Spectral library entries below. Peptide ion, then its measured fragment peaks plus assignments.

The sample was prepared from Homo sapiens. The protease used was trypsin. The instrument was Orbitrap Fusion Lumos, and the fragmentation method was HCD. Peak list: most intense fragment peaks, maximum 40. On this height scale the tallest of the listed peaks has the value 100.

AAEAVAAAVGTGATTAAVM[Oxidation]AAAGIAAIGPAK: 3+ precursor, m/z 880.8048
228.134 16 AVG internal
272.123 26 b3
315.201 17 y3
343.160 37 b4
372.222 90 y4
414.196 19
414.231 24 a5
442.227 46 b5
481.310 14
485.235 15
485.304 16 y5
500.279 17
513.264 45 b6
523.936 15
556.342 23 y6
584.300 74 b7
613.368 16
627.379 43 y7
655.338 83 b8
700.396 34
727.558 16
740.465 19 y8
754.405 58 b9
797.483 100 y9
801.444 21
811.432 25 b10
868.521 59 y10
925.439 21
939.556 67 y11
998.959 17
999.503 23
1010.595 57 y12
1056.131 17
1157.626 74 y13
1190.590 17
1256.691 52 y14
1327.736 26 y15
1328.728 34 y15 isotope
1399.774 25
1794.498 16
Est. probability: 99%

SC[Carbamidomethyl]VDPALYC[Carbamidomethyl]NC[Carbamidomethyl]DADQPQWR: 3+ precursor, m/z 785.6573
157.133 16 AL-CO internal
175.118 24 y1
185.127 15 AL internal
204.085 23
215.138 20
216.133 15
229.117 14
248.069 41 b2
256.129 16
268.164 18
275.080 14 C[Carbamidomethyl]N internal
286.174 24
293.657 13 y4^2
361.197 13 y2
462.164 20 b4
539.327 13
586.306 100 y4
630.252 22 b6
673.383 16
714.365 45 y5
733.367 12
743.337 68 b7
813.462 29
829.391 28 y6
900.426 30 y7
906.400 25 b8
918.416 18
944.488 25
947.400 12 y15^2
949.536 12
950.538 13
1015.455 38 y8
1027.312 12
1055.516 12
1159.664 16
1160.669 21
1175.486 16 y9
1289.522 21 y10
1341.770 22
1435.735 14
Est. probability: 99%